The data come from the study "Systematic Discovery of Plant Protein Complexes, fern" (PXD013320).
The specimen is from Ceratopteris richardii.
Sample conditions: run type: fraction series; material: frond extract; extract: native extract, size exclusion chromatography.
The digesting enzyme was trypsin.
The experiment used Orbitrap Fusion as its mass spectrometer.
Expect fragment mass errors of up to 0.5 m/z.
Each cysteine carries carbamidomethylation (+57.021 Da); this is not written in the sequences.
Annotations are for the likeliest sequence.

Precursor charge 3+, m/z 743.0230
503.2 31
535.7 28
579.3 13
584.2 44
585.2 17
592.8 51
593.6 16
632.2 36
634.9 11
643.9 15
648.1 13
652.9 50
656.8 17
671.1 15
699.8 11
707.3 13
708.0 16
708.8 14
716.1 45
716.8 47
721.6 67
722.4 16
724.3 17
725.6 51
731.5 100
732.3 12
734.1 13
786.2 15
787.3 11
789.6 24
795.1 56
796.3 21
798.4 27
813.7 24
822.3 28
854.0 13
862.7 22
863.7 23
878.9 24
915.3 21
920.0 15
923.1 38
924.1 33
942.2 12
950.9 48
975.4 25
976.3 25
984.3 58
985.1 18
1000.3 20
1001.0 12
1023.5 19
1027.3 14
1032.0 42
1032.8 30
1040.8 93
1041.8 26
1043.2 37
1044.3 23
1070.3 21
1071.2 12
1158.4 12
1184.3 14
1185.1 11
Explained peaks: 503.2 [y4]; 632.2 [y5 +E]; 795.1 [y6 +Y]; 923.1 [y7 +Q]; 1070.3 [y8 +M(+15.99)]; 535.7 [y8^2]; 1184.3 [y9 +N]; 592.8 [y9^2]; 656.8 [y10^2 +Q]; 721.6 [y11^2 +E]; 822.3 [y13^2 +SD]; 878.9 [y14^2 +I]; 950.9 [y16^2 +GS]; 1000.3 [y17^2 +V]; 584.2 [b6]; 671.1 [b7 +S]; 786.2 [b8 +D]; 915.3 [b9 +E]; 1043.2 [b10 +Q]; 579.3 [b11^2 +N]; 652.9 [b12^2 +M(+15.99)]; 716.8 [b13^2 +Q]; 798.4 [b14^2 +Y]; 862.7 [b15^2 +E]; 920.0 [b16^2 +N]; 984.3 [b17^2 +E]; 1040.8 [b18^2 +I]; 585.2 [b6 13C]; 796.3 [y6 13C]; 1044.3 [b10 13C]; 1071.2 [y8 13C]; 1185.1 [y9 13C]
Best match: KVVGSISDEQNM(+15.99)QYENEIK
Posterior probability: 99%
PTMs: oxidation on M12
Calculated mass: 2226.0474 Da
Intensity explained: 58%
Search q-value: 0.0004
Organism: Ceratopteris richardii
Order not fixed by the main ion series: K1-V2, G4-S5